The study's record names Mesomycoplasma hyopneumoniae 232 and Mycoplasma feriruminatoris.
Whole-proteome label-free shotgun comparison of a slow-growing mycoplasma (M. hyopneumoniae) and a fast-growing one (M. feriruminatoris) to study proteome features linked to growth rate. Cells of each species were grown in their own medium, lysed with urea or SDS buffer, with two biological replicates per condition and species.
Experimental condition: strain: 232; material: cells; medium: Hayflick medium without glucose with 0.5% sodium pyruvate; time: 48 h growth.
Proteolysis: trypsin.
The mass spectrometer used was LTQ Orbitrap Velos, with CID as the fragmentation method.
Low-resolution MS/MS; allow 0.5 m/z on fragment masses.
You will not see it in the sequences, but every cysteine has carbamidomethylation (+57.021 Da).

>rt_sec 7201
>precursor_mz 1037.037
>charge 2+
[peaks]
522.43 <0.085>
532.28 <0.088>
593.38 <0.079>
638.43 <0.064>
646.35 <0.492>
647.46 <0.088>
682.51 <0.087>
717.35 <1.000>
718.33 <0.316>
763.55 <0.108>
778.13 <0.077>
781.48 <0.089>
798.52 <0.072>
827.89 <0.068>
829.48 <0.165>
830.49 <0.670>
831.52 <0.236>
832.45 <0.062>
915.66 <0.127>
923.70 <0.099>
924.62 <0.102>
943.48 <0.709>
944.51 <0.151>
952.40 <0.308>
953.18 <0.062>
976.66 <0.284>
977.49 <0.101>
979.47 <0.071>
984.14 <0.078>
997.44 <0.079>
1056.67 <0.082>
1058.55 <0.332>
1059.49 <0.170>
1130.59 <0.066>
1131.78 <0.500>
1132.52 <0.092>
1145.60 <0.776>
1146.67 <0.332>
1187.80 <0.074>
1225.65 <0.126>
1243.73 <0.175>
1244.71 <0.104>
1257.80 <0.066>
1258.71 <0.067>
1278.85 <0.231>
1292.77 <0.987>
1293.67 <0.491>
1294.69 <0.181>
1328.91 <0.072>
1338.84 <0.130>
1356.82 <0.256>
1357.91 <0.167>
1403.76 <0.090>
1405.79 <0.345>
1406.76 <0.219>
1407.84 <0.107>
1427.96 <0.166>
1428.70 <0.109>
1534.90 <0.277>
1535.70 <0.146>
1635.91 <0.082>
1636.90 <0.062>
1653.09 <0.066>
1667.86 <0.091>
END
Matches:
- VAGPLTEIFSDIIANQNDR (confidence 0.99)
Calculated mass: 2072.0538 Da; Cleavages seen: 13 of 18; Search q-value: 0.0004; Protein's organism: Mesomycoplasma hyopneumoniae; Measured neutral mass: 2072.059 Da; Residues the ladder does not order: V1-A2, P4-L5, Q16-R19
Explained peaks: y4 532.28; y5 646.35; y5 isotope 647.46; y6 717.35; y6 isotope 718.33; b8-H2O 763.55; b8 781.48; y7 830.49; y7 isotope 831.52; y16^2+ 923.70; y8 943.48; y8 isotope 944.51; y17^2+ 952.40; y9 1058.55; y9 isotope 1059.49; b11 1130.59; y10 1145.60; y10 isotope 1146.67; b12-H2O 1225.65; b12 1243.73; b12 isotope 1244.71; y11 1292.77; y11 isotope 1293.67; a13 1328.91; b13-H2O 1338.84; b13 1356.82; b13 isotope 1357.91; y12 1405.79; y12 isotope 1406.76; b14 1427.96; y13 1534.90; y13 isotope 1535.70; y14 1635.91; y14 isotope 1636.90